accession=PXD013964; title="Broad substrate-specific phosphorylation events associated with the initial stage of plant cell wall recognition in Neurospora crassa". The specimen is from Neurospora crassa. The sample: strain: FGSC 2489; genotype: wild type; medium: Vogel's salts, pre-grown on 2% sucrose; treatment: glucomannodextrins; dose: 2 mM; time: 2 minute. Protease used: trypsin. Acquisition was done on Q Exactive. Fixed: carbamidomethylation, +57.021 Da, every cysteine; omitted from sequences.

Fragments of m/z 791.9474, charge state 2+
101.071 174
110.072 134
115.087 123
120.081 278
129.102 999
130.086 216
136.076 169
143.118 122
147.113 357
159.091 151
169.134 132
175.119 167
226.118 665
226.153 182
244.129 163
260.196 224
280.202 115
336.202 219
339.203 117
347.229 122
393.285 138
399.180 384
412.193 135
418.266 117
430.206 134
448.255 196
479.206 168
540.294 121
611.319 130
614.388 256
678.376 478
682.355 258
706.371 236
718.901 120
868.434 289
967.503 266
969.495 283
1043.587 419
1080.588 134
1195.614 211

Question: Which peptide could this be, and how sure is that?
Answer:
- KPQWPAFNPVASLK [probable]

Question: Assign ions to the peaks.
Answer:
  101.071 imm(Q)
  120.081 imm(F)
  129.102 y1-18
  130.086 y1-17
  147.113 y1
  159.091 imm(W)
  226.153 b2
  260.196 y2
  336.202 b3-18
  347.229 y3
  418.266 y4
  430.206 internal-PAFN
  540.294 b4
  614.388 y6
  969.495 b8
  1043.587 y10

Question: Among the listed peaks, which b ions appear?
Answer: b2, b4 and b8.

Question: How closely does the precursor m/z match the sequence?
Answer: m/z (calc) = 791.9407; error = +8.5 ppm.

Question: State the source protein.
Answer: Phosphoribosylformylglycinamidine synthase (NCU08685, Q7S8V0), residues 636 to 649.

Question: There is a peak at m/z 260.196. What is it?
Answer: The ion y2 gives the peak at m/z 260.196; it corresponds to the last 2 residues (LK), charge 1+.